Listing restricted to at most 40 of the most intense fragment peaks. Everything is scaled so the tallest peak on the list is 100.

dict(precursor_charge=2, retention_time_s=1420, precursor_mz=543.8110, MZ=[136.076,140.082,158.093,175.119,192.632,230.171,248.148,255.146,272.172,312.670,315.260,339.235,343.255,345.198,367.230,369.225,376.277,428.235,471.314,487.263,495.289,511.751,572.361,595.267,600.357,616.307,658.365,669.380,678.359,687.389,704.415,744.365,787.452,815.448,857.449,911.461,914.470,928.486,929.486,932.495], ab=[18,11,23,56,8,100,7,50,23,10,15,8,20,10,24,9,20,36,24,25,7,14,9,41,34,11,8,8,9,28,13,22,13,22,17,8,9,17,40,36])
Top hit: (tmt)-IQESQPR (very high, 99%)
Mods: a TMT 6/10/11-plex tag on the N-terminus
Chemical formula: C43[13C]4H80N13[15N]O15
Monoisotopic mass: 1085.6032 Da
Cleavages seen: 6 of 6
Source protein: Serine incorporator 1 (Serinc1, Q9QZI8)
Location: 252-258
Observed mass: 1085.607 Da
Order taken from the database: none
Peaks accounted for:
175.119 → y1+
272.172 → y2+
487.263 → y4+
616.307 → y5+
744.365 → y6+
343.255 → b1+
471.314 → b2+
600.357 → b3+
687.389 → b4+
815.448 → b5+
158.093 → y1-NH3+
255.146 → y2-NH3+
669.380 → b4-H2O+
315.260 → a1+
572.361 → a3+
787.452 → a5+
230.171 → whole tag

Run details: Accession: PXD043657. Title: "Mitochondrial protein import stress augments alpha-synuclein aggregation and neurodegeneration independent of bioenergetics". Sample from Mus musculus. Triton X-100 insoluble spinal cord fraction, EasyPep trypsin/Lys-C digestion, TMT labelling, pooled, high-pH reversed-phase fractionation into 8 fractions, 135 min nanoLC gradient, Orbitrap Fusion Lumos, MS2 at 50k resolution. Conditions of this sample: material: spinal cord, Triton X-100 insoluble fraction; extract: 0.5% Triton X-100 insoluble fraction. The proteins had been digested by trypsin. MS used: Orbitrap Fusion Lumos.